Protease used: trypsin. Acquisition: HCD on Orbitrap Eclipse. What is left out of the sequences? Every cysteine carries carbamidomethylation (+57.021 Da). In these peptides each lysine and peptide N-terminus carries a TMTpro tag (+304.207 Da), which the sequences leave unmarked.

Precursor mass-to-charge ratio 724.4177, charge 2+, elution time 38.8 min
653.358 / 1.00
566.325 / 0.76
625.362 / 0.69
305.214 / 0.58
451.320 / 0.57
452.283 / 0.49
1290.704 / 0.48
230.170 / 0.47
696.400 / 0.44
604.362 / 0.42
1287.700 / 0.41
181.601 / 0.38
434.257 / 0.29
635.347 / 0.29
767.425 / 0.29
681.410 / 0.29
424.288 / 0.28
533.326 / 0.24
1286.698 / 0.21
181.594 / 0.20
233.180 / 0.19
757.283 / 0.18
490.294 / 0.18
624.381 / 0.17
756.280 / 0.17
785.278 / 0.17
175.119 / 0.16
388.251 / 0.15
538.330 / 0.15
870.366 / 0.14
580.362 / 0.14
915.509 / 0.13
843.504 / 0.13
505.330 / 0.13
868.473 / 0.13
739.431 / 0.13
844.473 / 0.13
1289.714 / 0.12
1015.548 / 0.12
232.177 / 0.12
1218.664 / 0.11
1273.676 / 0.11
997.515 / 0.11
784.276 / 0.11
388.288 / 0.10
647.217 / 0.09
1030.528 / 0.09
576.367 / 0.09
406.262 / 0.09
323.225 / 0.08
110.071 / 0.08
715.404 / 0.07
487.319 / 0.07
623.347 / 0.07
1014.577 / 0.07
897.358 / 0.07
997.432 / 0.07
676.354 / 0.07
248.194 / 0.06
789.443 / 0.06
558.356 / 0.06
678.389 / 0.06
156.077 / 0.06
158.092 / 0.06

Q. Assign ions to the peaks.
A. [(305.214, "intact tag"), (406.262, "a1"), (434.257, "b1"), (451.320, "y1"), (505.330, "a2"), (533.326, "b2"), (576.367, "a3"), (580.362, "y2"), (604.362, "b3"), (681.410, "y3"), (739.431, "a4"), (767.425, "b4"), (844.473, "y4"), (868.473, "b5"), (915.509, "y5"), (997.515, "b6"), (1014.577, "y6")]

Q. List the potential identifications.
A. T(fo)VAYTEK - fairly high, 90%